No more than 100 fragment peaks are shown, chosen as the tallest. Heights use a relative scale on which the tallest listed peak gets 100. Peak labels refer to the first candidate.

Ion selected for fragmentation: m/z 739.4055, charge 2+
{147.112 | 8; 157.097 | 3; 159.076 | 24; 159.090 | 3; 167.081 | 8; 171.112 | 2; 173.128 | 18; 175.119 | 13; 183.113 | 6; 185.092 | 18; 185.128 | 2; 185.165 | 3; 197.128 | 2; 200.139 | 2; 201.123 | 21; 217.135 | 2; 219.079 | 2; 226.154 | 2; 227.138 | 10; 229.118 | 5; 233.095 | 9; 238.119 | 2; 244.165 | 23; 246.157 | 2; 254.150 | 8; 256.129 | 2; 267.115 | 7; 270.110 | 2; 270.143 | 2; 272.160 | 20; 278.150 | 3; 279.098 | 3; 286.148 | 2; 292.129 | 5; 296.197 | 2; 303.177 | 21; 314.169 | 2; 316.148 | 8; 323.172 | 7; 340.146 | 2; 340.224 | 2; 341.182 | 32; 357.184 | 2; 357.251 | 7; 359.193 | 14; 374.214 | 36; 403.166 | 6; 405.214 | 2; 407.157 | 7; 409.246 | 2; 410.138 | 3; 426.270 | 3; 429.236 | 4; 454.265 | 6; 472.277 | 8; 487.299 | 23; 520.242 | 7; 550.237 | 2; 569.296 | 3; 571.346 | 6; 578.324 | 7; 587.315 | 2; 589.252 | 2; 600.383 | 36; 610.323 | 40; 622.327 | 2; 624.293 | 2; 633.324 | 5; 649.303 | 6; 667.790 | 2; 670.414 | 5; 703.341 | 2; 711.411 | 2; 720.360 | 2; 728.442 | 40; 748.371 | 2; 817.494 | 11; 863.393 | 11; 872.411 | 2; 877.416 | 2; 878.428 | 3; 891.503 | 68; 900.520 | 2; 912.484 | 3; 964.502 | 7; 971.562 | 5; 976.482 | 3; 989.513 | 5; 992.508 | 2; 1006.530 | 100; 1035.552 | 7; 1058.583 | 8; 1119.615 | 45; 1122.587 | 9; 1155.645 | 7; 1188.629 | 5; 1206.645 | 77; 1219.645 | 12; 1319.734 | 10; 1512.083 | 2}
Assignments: 159.08: b2; 173.13: LS-CO internal; 175.12: y1; 183.11: LS-H2O internal; 185.13: AL internal; 201.12: LS internal; 229.12: LD internal; 244.17: a3; 246.16: y2; 254.15: b3-H2O; 272.16: b3; 279.10: DY internal; 286.15: y3-NH3; 292.13: YQ internal; 303.18: y3; 316.15: SLD internal; 341.18: b4-H2O; 357.18: y4-NH3; 359.19: b4; 374.21: y4; 405.21: YQL internal; 407.16: DYQ internal; 426.27: QLIA internal; 429.24: LSLD internal; 454.27: b5-H2O; 472.28: b5; 487.30: y5; 520.24: LDYQ internal; 569.30: b6-H2O; 600.38: y6; 711.41: y7-NH3; 728.44: y7; 878.43: b8; 891.50: y8; 989.51: y9-NH3; 1006.53: y9; 1119.62: y10; 1188.63: y11-H2O; 1206.65: y11; 1319.73: y12
Peptide call: SALSLDYQLIAGAR [99%]
PTMs: none
Precursor mass error: +1.9 ppm
Intensity explained: 70%
Bonds covered: 12 of 13
Species: Bdellovibrio bacteriovorus
Measured neutral mass: 1476.796 Da
Residues whose order the peaks leave open: S1-A2

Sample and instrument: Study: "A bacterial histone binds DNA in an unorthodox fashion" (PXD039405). Digest: trypsin. Ions fragmented via HCD.